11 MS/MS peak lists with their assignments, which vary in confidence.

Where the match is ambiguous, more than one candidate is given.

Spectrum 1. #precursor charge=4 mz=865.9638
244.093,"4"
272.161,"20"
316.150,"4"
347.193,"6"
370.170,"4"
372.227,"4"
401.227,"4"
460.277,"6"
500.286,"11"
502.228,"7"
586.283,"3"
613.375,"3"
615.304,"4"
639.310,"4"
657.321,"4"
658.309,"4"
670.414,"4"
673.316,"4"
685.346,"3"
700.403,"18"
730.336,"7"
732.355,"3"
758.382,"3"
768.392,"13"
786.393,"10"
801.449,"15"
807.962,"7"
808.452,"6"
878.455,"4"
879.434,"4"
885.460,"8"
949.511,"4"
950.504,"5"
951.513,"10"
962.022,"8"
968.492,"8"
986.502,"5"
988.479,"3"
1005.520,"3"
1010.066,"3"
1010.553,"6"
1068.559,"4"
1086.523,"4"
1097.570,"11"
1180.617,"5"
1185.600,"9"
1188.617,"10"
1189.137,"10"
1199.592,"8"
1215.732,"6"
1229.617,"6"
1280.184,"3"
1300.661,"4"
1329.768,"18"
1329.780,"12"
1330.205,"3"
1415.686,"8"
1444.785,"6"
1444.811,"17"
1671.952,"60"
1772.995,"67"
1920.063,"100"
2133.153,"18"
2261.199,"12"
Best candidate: SIAAGGTDIVTVDGANVFTGGLN(+0.98)NYLLRPIIAEK
Assignment confidence: probable, 95%
Modified residues: deamidation on N23
Formula: C154H250N40O50
Backbone bonds with an ion: 19 of 33
Source protein: Serotransferrin (tfa, B8JL43)
Labelled peaks:
347.193	y3
460.277	y4
670.414	y6
1215.732	y10
1329.780	y11
1444.811	y12
807.962	y14 2+
1671.952	y15
1772.995	y16
1920.063	y17
1010.066	y18 2+
2133.153	y19
2261.199	y21
1188.617	y22 2+
272.161	b3
673.316	b8
786.393	b9
885.460	b10
986.502	b11
951.513	y17-H2O 2+
1280.184	y24-NH3 2+
768.392	b9-H2O
968.492	b11-H2O
244.093	int(DGA)
316.150	int(TVD)

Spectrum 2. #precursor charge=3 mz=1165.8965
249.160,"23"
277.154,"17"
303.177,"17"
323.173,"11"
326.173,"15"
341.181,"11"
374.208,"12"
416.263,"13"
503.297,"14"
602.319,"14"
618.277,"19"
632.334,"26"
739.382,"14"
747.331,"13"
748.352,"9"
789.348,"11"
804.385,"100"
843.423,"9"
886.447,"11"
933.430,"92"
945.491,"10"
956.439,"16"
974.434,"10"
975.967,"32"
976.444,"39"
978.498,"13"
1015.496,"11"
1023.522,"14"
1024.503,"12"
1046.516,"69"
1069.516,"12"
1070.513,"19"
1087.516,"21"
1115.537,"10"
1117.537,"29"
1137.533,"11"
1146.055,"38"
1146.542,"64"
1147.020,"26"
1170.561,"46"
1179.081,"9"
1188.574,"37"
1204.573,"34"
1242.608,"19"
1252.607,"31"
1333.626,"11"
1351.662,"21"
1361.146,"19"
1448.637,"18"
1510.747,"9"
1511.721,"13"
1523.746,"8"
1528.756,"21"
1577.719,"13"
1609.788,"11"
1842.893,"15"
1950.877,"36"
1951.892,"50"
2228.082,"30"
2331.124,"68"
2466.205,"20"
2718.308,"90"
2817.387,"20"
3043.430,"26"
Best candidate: LYSSPEVSFQQ(+0.98)SWLNSAAFVSAAHFHANIER as its M+1 isotope
Assignment confidence: favoured, 65%
Competing matches: LYSSPEVSFQ(+0.98)QSWLNSAAFVSAAHFHANIER as its M+1 isotope (outside chance, 15%); LYSSPEVSFQ(+0.98)QSWLN(+0.98)SAAFVSAAHFHANIER (outside chance, 10%); something else (outside chance, 10%)
Source protein: Protein leg1a (leg1a, A5PF61)
Labelled peaks, assuming the first:
602.319	y5
739.382	y6
886.447	y7
1023.522	y8
1252.607	y11
1351.662	y12
2228.082	y20
1179.081	y21 2+
1609.788	y29 2+
277.154	b2
1170.561	y21-NH3 2+
249.160	a2

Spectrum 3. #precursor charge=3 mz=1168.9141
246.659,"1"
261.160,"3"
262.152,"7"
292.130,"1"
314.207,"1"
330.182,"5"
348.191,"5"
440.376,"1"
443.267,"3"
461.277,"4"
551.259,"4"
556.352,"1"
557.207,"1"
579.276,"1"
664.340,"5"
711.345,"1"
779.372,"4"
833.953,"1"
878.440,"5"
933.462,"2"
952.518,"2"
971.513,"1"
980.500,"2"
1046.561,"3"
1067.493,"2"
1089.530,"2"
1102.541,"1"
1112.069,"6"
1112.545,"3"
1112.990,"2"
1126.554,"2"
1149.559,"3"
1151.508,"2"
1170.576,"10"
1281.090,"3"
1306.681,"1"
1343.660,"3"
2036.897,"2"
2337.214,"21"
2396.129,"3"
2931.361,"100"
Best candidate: IFSLLPFQYVYYPYSAED(+57.02)EQPC(+57.02)LPVRPR
Assignment confidence: outside chance, 15%
Competing matches: IFSLLPFQYVYYPYSAEDE(+57.02)QPC(+57.02)LPVRPR (outside chance, 10%); IFSLLPFQYVYYPYSAE(+57.02)DEQPC(+57.02)LPVRPR (outside chance, 10%); something else (favoured, 65%)
Labelled peaks, assuming the first:
1067.493	y17 2+
2396.129	y19
2931.361	y23
261.160	b2
348.191	b3
461.277	b4
330.182	b3-H2O
443.267	b4-H2O
556.352	b5-H2O
292.130	int(QY)
314.207	int(SLL)

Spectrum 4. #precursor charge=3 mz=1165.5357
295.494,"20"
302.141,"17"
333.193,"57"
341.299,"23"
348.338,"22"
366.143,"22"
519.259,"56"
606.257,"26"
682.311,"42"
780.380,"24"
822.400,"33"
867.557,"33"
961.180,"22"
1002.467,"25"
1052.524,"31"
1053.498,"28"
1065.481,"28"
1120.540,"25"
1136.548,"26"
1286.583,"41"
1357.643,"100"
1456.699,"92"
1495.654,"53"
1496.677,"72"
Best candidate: YNLNFQ(+0.98)NAVAAC(+57.02)QEQDAVVASFEQLYGEWK as its M+1 isotope
Assignment confidence: outside chance, 25%
Competing matches: YNLNFQNAVAAC(+57.02)Q(+0.98)EQDAVVASFEQLYGEWK as its M+1 isotope (outside chance, 15%); YNLNFQN(+0.98)AVAAC(+57.02)QEQ(+0.98)DAVVASFEQLYGEWK (outside chance, 10%); YNLNFQN(+0.98)AVAAC(+57.02)Q(+0.98)EQDAVVASFEQLYGEWK (outside chance, 10%); something else (uncertain, 40%)
Labelled peaks, assuming the first:
333.193	y2
519.259	y4
682.311	y5
1052.524	y8
1286.583	y10
1357.643	y11
1456.699	y12
1065.481	b9
1136.548	b10
1495.654	b13

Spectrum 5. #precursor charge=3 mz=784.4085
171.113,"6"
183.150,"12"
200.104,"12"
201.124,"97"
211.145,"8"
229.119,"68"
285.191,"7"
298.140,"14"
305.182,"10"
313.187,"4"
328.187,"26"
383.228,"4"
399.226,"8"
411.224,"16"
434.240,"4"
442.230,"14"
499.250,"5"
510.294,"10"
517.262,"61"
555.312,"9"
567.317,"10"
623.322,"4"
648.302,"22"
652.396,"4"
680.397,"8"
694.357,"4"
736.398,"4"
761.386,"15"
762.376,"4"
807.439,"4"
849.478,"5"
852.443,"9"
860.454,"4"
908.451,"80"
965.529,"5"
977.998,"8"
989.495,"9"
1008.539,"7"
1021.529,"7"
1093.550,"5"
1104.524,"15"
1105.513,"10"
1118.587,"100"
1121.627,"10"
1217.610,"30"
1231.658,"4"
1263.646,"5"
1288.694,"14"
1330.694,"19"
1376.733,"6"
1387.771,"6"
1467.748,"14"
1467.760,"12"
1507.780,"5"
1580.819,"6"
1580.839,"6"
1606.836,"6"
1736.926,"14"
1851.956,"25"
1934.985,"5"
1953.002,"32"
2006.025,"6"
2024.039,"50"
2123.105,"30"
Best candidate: DIVATN(+0.98)GVIHLIDEVLMPDSAK
Assignment confidence: secure, 98%
Modified residues: deamidation on N6
Formula: C103H171N25O35S
Backbone bonds with an ion: 16 of 21
Source protein: Periostin (postnb, A0A0R4IS83)
Labelled peaks:
305.182	y3
517.262	y5
648.302	y6
761.386	y7
860.454	y8
989.495	y9
1104.524	y10
1217.610	y11
1330.694	y12
1467.748	y13
1580.839	y14
1736.926	y16
1851.956	y17
1953.002	y18
2024.039	y19
2123.105	y20
229.119	b2
328.187	b3
399.226	b4
1021.529	b10
499.250	y5-H2O
1934.985	y18-H2O
2006.025	y19-H2O
201.124	a2
171.113	int(VA)

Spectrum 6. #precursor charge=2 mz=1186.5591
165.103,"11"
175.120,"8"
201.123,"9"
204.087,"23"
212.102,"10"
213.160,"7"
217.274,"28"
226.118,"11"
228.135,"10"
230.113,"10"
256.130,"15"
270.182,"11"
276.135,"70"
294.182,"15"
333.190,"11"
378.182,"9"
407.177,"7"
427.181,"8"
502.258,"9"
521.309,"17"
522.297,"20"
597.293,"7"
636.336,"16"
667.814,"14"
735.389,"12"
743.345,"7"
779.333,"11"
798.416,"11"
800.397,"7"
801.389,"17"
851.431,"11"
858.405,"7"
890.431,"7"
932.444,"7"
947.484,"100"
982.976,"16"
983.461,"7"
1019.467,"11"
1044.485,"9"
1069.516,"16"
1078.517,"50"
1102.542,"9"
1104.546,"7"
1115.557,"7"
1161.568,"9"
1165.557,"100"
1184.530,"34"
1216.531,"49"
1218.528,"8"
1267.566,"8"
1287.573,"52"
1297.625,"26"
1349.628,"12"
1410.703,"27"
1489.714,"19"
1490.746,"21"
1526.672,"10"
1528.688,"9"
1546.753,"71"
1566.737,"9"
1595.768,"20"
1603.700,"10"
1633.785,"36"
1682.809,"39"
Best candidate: FQMPSFSGPNISMPDVDFNIK as its M+1 isotope
Assignment confidence: secure, 99%
Modified residues: none
Formula: C107H159N25O32S2
Backbone bonds with an ion: 9 of 20
Source protein: AHNAK nucleoprotein (ahnak, F1QZ50)
Labelled peaks:
521.309	y4
636.336	y5
947.484	y8
1078.517	y9
1165.557	y10
1546.753	y14
1633.785	y15
982.976	y18 2+
276.135	b2
407.177	b3
201.123	int(IS)
212.102	int(PN)
228.135	int(NI)
427.181	int(PDVD)

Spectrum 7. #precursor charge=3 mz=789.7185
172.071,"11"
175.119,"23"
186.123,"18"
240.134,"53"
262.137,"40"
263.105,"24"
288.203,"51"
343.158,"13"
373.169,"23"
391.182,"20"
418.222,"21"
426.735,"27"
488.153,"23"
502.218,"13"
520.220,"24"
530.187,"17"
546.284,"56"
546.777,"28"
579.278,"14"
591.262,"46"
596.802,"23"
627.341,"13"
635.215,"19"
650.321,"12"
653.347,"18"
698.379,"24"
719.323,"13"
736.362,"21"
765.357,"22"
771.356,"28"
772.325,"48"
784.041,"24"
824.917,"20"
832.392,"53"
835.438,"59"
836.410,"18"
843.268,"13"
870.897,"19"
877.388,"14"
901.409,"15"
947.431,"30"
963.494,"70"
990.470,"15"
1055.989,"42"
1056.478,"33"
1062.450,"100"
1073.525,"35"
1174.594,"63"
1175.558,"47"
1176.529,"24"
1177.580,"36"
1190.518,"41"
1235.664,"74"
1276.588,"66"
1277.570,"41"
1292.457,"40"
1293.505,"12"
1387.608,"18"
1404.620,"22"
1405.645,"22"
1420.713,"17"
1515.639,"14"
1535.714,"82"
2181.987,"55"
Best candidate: K(+57.02)ALQEAHQQTLDDLQAEEDK
Assignment confidence: favoured, 75%
Competing matches: (+57.02)-KALQEAHQQTLDDLQAEEDK (outside chance, 15%)
Labelled peaks, assuming the first:
262.137	y2
391.182	y3
520.220	y4
591.262	y5
719.323	y6
832.392	y7
947.431	y8
1062.450	y9
1175.558	y10
1276.588	y11
1404.620	y12
870.897	y15 2+
1055.989	y18 2+
2181.987	y19
627.341	b5
698.379	b6
835.438	b7
418.222	b7 2+
963.494	b8
546.284	b9 2+
596.802	b10 2+
653.347	b11 2+
1420.713	b12
1535.714	b13
824.917	b14 2+
373.169	y3-H2O
502.218	y4-H2O
579.278	y10-H2O 2+
1387.608	y12-NH3
990.470	y17-H2O 2+
240.134	b2-NH3
1073.525	b9-H2O
1174.594	b10-H2O
784.041	precursor-NH3 3+

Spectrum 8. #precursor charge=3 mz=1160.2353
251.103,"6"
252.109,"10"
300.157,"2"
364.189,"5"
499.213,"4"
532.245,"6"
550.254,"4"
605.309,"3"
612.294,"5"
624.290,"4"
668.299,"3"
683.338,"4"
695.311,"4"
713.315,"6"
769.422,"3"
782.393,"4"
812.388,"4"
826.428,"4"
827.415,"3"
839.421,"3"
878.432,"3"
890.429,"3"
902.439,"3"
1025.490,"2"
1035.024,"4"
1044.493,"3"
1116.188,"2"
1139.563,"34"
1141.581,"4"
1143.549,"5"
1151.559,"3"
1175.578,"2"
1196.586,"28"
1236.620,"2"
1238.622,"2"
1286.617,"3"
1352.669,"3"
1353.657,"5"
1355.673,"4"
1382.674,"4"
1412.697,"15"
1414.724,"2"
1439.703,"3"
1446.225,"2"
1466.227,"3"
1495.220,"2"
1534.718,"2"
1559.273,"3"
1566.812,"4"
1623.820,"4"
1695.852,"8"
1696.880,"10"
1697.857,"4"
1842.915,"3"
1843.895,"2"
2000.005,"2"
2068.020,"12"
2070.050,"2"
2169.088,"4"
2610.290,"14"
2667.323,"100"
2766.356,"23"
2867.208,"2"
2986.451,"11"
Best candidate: SYIEGYVPSQADIAVFDALSGVPSADLC(+57.02)H(+57.02)ALR
Assignment confidence: outside chance, 20%
Competing matches: SYIEGYVPSQADIAVFDALSGVPSAD(+57.02)LC(+57.02)HALR (outside chance, 5%); something else (favoured, 75%)
Labelled peaks, assuming the first:
826.428	y6
1196.586	y10
1352.669	y12
1439.703	y13
1623.820	y15
2169.088	y20
2667.323	y25
2986.451	y28
251.103	b2
364.189	b3
550.254	b5
713.315	b6
812.388	b7
2766.356	b27
532.245	b5-H2O
695.311	b6-H2O
300.157	int(IEG)
499.213	int(PSQAD)

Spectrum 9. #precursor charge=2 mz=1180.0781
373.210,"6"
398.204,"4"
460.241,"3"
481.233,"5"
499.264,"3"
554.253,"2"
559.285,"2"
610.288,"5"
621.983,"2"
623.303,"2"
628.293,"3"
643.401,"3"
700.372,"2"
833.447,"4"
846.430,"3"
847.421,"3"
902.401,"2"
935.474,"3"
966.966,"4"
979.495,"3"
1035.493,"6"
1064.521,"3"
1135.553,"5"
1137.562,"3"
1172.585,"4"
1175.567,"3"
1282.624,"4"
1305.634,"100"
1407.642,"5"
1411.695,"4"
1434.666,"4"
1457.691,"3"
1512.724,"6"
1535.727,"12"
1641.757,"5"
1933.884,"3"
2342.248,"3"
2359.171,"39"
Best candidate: ASFANILETEFTVTGLIEDC(+57.02)K as its M+1 isotope
Assignment confidence: probable, 85%
Competing matches: ASFAN(+0.98)ILETEFTVTGLIEDC(+57.02)K (outside chance, 5%)
Modified residues: carbamidomethylation on C20
Formula: C104H164N24O36S
Backbone bonds with an ion: 5 of 20
Source protein: Titin isoform X1 (ttn.2, A0AC58GHF7)
Labelled peaks, assuming the first:
1135.553	y10
1282.624	y11
1411.695	y12
1512.724	y13
1641.757	y14
846.430	b8
559.285	y10-H2O 2+
700.372	b7-NH3

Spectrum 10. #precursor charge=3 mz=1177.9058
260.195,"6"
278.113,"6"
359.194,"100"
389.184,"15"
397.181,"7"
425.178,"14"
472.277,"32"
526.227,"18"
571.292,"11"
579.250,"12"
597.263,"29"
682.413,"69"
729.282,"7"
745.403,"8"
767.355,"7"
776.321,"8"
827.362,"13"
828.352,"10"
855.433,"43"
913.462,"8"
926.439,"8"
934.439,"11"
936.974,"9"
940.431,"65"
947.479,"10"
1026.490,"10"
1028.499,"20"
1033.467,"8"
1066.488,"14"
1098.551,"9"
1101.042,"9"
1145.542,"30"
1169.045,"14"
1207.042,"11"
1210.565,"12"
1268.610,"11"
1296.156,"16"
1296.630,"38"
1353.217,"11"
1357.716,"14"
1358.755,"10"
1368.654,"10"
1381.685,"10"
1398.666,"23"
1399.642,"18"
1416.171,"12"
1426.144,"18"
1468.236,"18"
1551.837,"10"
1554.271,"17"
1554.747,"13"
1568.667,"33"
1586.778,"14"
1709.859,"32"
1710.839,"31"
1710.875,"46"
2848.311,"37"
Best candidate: AESHTATEIPAEFC(+57.02)HGIQ(+0.98)GILNLDEDPILPDK
Assignment confidence: favoured, 65%
Competing matches: AESHTATEIPAEFC(+57.02)HGIQGILN(+0.98)LDEDPILPDK (outside chance, 10%); something else (outside chance, 25%)
Labelled peaks, assuming the first:
359.194	y3
472.277	y4
682.413	y6
1551.837	y14
1296.630	y23 2+
1468.236	y26 2+
1554.271	y28 2+
425.178	b4
526.227	b5
597.263	b6
827.362	b8
940.431	b9
579.250	b6-H2O
397.181	a4

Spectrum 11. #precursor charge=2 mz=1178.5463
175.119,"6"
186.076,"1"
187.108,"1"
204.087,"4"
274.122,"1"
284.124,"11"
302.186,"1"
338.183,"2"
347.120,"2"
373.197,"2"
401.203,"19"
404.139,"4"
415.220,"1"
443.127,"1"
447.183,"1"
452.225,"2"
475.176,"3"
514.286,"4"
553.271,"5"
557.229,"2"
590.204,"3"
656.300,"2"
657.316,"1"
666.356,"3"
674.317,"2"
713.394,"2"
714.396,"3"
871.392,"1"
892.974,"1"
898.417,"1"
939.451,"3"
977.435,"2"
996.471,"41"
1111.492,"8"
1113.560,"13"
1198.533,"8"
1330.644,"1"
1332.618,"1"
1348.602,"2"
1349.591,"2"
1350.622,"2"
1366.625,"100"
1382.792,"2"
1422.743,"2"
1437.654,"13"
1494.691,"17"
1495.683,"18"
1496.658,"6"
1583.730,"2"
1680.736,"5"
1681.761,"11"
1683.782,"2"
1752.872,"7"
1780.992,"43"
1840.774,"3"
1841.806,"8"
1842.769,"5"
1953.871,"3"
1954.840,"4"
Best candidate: DSVVIC(+57.02)WGAPASN(+0.98)GGSEITNYR as its M+2 isotope
Assignment confidence: probable, 90%
Modified residues: carbamidomethylation on C6 and deamidation on N13
Formula: C100H152N28O36S
Backbone bonds with an ion: 15 of 21
Source protein: Titin isoform X1 (ttn.1, A0AC58GHJ4)
Labelled peaks:
175.119	y1
338.183	y2
452.225	y3
553.271	y4
666.356	y5
939.451	y8
996.471	y9
1111.492	y10
1198.533	y11
1366.625	y13
1437.654	y14
1494.691	y15
1840.774	y17
1953.871	y18
977.435	y18 2+
401.203	b4
514.286	b5
674.317	b6
1348.602	y13-H2O
1349.591	y13-NH3
284.124	b3-H2O
656.300	b6-H2O
187.108	int(SV)
274.122	int(IC(+57.02))
404.139	int(C(+57.02)WG)
475.176	int(C(+57.02)WGA)
1495.683	y15 isotope

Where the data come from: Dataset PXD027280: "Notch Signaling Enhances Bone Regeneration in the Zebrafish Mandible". The sample originates from Danio rerio. The study asks how Notch signaling affects bone regeneration after mandibular injury in zebrafish, using pharmacological Notch inhibition and conditional transgenic Notch stimulation. Proteomics of the regenerating mandible tissue was used to examine how Notch shapes the metabolic landscape of the callus. Peptides were generated by digestion with trypsin. Instrument: Q Exactive HF. These are deconvoluted peaks, so an ion of higher charge, the precursor included, can appear at its 1+ m/z.